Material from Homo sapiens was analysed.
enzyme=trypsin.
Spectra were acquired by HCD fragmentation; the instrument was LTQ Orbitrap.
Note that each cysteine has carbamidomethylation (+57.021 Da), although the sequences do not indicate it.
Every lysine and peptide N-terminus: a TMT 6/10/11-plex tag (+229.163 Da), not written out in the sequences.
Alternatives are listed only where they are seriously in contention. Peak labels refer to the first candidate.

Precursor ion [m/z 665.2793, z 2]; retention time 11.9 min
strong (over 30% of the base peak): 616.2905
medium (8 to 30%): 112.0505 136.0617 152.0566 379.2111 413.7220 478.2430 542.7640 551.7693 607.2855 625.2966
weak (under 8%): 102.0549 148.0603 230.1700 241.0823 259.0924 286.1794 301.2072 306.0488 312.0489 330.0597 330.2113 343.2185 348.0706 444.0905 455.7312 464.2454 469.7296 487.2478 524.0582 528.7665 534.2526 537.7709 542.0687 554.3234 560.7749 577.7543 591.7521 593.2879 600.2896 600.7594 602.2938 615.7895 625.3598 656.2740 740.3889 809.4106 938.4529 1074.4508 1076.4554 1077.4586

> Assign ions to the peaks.
- immonium E, 102.0549
- y1, 148.0603
- intact tag, 230.1700
- y2-18, 259.0924
- b1, 301.2072
- b5^2, 379.2111
- b6-98^2, 413.7220
- b7-98^2, 478.2430
- b8-98^2, 542.7640
- b3-17, 554.3234
- b8^2, 591.7521
- prec-98^2, 616.2905
- b4-17, 625.3598
- prec-18^2, 656.2740
- b5-17, 740.3889

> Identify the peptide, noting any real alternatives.
#1 ANRADS(ph)EEE (prob. 99%)

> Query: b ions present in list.
b1, b5 and b8.